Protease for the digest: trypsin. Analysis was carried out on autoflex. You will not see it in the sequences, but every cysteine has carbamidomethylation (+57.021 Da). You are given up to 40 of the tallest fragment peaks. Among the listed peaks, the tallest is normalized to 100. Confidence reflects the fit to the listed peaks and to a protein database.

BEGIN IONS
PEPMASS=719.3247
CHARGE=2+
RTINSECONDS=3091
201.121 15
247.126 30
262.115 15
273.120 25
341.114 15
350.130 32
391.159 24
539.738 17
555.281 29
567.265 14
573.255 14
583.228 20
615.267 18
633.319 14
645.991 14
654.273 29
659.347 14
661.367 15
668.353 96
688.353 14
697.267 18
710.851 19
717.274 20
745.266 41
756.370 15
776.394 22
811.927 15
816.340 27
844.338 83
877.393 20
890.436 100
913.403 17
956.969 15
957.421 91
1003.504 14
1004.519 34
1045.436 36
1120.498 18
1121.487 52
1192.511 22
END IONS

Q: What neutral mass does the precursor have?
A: Multiplying (m/z − 1.00728) by 2 gives a neutral mass of 1436.635 Da.

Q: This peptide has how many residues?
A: It contains 12 residues.

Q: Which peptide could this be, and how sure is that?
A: FNECGHVLYADI (confidence 99%)

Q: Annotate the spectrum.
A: 247.126 = y2, 262.115 = b2, 391.159 = b3, 745.266 = b6, 844.338 = b7, 957.421 = b8, 1120.498 = b9, 717.274 = a6, 816.340 = a7, 350.130 = internal-YAD

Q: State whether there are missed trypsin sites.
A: No site was missed.

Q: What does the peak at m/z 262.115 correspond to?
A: For m/z 262.115, the assignment is b2: the first 2 residues (FN), charge 1+.

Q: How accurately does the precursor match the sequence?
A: theoretical_mz=719.3270; error=-3.2 ppm.